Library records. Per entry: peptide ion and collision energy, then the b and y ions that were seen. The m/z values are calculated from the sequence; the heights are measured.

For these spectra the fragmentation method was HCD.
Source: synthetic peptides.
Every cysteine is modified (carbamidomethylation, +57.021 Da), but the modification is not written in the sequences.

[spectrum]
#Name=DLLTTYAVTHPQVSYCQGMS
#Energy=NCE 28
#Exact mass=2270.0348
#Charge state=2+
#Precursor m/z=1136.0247
229.118 1.000 [b2+]
237.090 0.207 [y2+]
342.202 0.706 [b3+]
422.170 0.485 [y4+]
443.250 0.431 [b4+]
582.201 0.698 [y5+]
778.398 0.469 [b7+]
1017.983 0.796 [b18++]
1115.573 0.376 [b10+]
1156.476 0.449 [y10+]
1340.684 0.375 [b12+]
1394.583 0.298 [y12+]
1439.753 0.664 [b13+]

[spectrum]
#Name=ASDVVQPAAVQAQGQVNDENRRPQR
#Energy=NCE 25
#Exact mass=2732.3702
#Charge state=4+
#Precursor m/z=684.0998
159.076 0.038 [b2+]
274.103 0.141 [b3+]
373.172 0.176 [b4+]
472.240 0.095 [b5+]
478.263 0.013 [y7++]
556.616 0.007 [y14+++]
599.302 0.020 [y15+++]
600.299 0.047 [b6+]
632.325 0.016 [y16+++]
656.004 0.012 [y17+++]
706.361 0.031 [y11++]
712.034 1.000 [y19+++]
754.720 0.300 [y20+++]
787.743 0.398 [y21+++]
798.901 0.019 [y13++]
820.765 0.067 [y22+++]
834.420 0.029 [y14++]
853.760 0.012 [b24+++]
859.108 0.124 [y23+++]
888.118 0.012 [y24+++]
898.449 0.060 [y15++]
947.983 0.013 [y16++]
1067.547 0.080 [y19++]

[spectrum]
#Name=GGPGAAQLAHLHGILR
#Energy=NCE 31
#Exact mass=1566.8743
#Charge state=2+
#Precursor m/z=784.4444
175.119 0.281 [y1+]
212.103 0.053 [b3+]
269.124 0.127 [b4+]
288.203 0.144 [y2+]
340.162 0.335 [b5+]
411.199 0.276 [b6+]
458.309 0.388 [y4+]
515.319 0.065 [y9++]
539.257 0.070 [b7+]
579.349 0.070 [y10++]
595.367 0.506 [y5+]
614.867 0.334 [y11++]
650.386 0.124 [y12++]
652.341 0.099 [b8+]
678.897 0.064 [y13++]
708.452 0.425 [y6+]
723.378 0.050 [b9+]
727.423 0.847 [y14++]
755.934 0.082 [y15++]
845.510 0.768 [y7+]
860.437 0.215 [b10+]
916.548 1.000 [y8+]
973.521 0.248 [b11+]
1029.632 0.698 [y9+]
1110.580 0.136 [b12+]
1157.690 0.525 [y10+]
1228.727 0.557 [y11+]
1280.686 0.067 [b14+]
1299.764 0.130 [y12+]
1356.786 0.165 [y13+]
1393.770 0.057 [b15+]

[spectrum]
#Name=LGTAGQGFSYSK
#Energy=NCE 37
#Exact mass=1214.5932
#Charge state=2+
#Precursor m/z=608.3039
147.113 0.702 [y1+]
171.113 0.782 [b2+]
234.145 0.932 [y2+]
272.160 0.453 [b3+]
397.208 0.480 [y3+]
484.240 0.698 [y4+]
631.309 0.273 [y5+]
688.330 0.833 [y6+]
816.389 0.147 [y7+]
873.410 1.000 [y8+]
944.447 0.433 [y9+]
1045.495 0.069 [y10+]
1102.516 0.318 [y11+]

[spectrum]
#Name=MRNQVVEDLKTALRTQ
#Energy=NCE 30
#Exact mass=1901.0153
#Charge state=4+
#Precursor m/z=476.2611
147.076 0.370 [y1+]
248.124 0.044 [y2+]
265.629 0.228 [b4++]
288.149 0.023 [b2+]
315.163 0.093 [b5++]
364.697 0.022 [b6++]
402.192 0.111 [b3+]
404.225 0.059 [y3+]
409.248 0.123 [y7++]
425.242 0.029 [y11+++]
465.790 0.257 [y8++]
517.309 0.115 [y4+]
523.304 0.209 [y9++]
530.250 0.828 [b4+]
587.825 0.649 [y10++]
590.999 0.065 [y15+++]
629.319 0.322 [b5+]
637.359 1.000 [y11++]
686.893 0.088 [y12++]
689.394 0.603 [y6+]
728.387 0.055 [b6+]
817.489 0.183 [y7+]
930.573 0.029 [y8+]

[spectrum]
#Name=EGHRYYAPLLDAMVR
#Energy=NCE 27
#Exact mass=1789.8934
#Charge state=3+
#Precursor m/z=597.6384
175.119 0.071 [y1+]
274.187 0.028 [y2+]
322.151 0.015 [b5++]
324.130 0.008 [b3+]
352.692 0.051 [y6++]
403.683 0.200 [b6++]
405.228 0.104 [y3+]
439.201 0.696 [b7++]
457.760 0.933 [y8++]
476.265 0.370 [y4+]
487.728 0.550 [b8++]
493.279 0.063 [y9++]
544.270 0.462 [b9++]
591.292 1.000 [y5+]
600.812 0.152 [b10++]
643.295 0.031 [b5+]
658.325 0.148 [b11++]
693.844 0.052 [b12++]
704.376 1.000 [y6+]
734.392 0.064 [y12++]
802.922 0.026 [y13++]
806.358 0.139 [b6+]
817.460 0.340 [y7+]
877.395 0.926 [b7+]
914.513 0.682 [y8+]
985.550 0.063 [y9+]
1087.532 0.166 [b9+]

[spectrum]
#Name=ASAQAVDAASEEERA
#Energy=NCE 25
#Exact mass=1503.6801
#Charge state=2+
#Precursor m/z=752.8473
159.076 0.056 [b2+]
230.114 0.029 [b3+]
246.156 0.053 [y2+]
358.172 0.261 [b4+]
375.199 0.062 [y3+]
429.209 0.366 [b5+]
504.241 0.086 [y4+]
528.278 0.261 [b6+]
538.746 0.005 [y10++]
574.265 0.005 [y11++]
633.284 0.099 [y5+]
638.294 0.135 [y12++]
643.305 0.089 [b7+]
673.813 0.106 [y13++]
708.323 0.051 [b14++]
714.342 0.086 [b8+]
717.329 0.017 [y14++]
720.316 0.379 [y6+]
785.379 0.080 [b9+]
791.353 0.339 [y7+]
862.390 0.271 [y8+]
872.411 0.014 [b10+]
977.417 1.000 [y9+]
1001.453 0.009 [b11+]
1076.485 0.569 [y10+]
1130.496 0.015 [b12+]
1147.523 0.470 [y11+]
1259.539 0.011 [b13+]
1275.581 0.048 [y12+]
1346.618 0.014 [y13+]

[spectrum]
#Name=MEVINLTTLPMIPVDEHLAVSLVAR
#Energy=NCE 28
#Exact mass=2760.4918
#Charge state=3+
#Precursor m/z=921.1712
175.119 0.108 [y1+]
246.156 0.028 [y2+]
261.090 0.565 [b2+]
345.224 0.031 [y3+]
360.159 0.624 [b3+]
458.309 0.019 [y4+]
473.243 0.143 [b4+]
545.341 0.067 [y5+]
547.819 0.029 [y10++]
587.286 0.151 [b5+]
644.409 0.038 [y6+]
700.370 0.197 [b6+]
703.394 0.700 [y13++]
715.446 0.099 [y7+]
759.936 0.122 [y14++]
801.417 0.054 [b7+]
825.456 0.029 [y15++]
828.530 0.054 [y8+]
873.982 1.000 [y16++]
902.465 0.029 [b8+]
930.524 0.157 [y17++]
965.589 0.057 [y9+]
981.048 0.071 [y18++]
1015.549 0.038 [b9+]
1031.572 0.163 [y19++]
1088.114 0.068 [y20++]
1094.632 0.064 [y10+]
1145.135 0.052 [y21++]
1209.659 0.079 [y11+]
1405.780 0.633 [y13+]
1518.864 0.051 [y14+]
1746.957 0.102 [y16+]

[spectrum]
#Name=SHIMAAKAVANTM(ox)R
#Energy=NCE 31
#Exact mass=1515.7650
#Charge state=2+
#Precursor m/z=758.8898
175.119 0.074 [y1+]
225.098 1.000 [b2+]
338.182 0.958 [b3+]
469.223 0.245 [b4+]
540.260 0.355 [b5+]
608.282 0.092 [y5+]
611.297 0.348 [b6+]
646.844 0.307 [y12++]
778.388 0.470 [y7+]
810.429 0.101 [b8+]
906.483 0.282 [y8+]
977.520 0.290 [y9+]
1048.557 0.125 [y10+]
1179.597 0.478 [y11+]

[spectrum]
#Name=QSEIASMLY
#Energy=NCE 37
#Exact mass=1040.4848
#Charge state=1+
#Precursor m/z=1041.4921
182.081 0.045 [y1+]
216.098 0.630 [b2+]
295.165 0.091 [y2+]
345.140 1.000 [b3+]
458.225 0.124 [b4+]
513.238 0.011 [y4+]
529.262 0.036 [b5+]
616.294 0.019 [b6+]
747.334 0.009 [b7+]

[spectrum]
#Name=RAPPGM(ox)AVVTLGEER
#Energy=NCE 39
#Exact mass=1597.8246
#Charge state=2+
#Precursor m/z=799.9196
175.119 1.000 [y1+]
228.146 0.432 [b2+]
304.162 0.983 [y2+]
398.710 0.065 [b8++]
490.226 0.058 [y4+]
603.310 0.217 [y5+]
902.494 0.187 [y8+]
973.531 0.306 [y9+]

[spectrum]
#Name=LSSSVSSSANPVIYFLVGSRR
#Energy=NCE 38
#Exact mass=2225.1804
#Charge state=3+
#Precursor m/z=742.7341
175.119 0.267 [y1+]
201.123 0.364 [b2+]
653.885 0.260 [y11++]
687.426 0.041 [y6+]
710.907 0.088 [y12++]
746.425 0.122 [y13++]
789.941 0.120 [y14++]
833.457 0.331 [y15++]
876.973 1.000 [y16++]
926.507 0.170 [y17++]
970.023 0.097 [y18++]
997.558 0.105 [y8+]
1013.539 0.181 [y19++]
1057.055 0.083 [y20++]
1306.763 0.081 [y11+]

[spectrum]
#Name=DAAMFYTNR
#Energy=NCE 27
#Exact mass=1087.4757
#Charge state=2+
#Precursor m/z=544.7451
175.119 0.469 [y1+]
187.071 0.410 [b2+]
258.108 0.611 [b3+]
389.149 0.070 [b4+]
390.210 0.118 [y3+]
553.273 0.470 [y4+]
700.341 1.000 [y5+]
831.382 0.508 [y6+]
902.419 0.224 [y7+]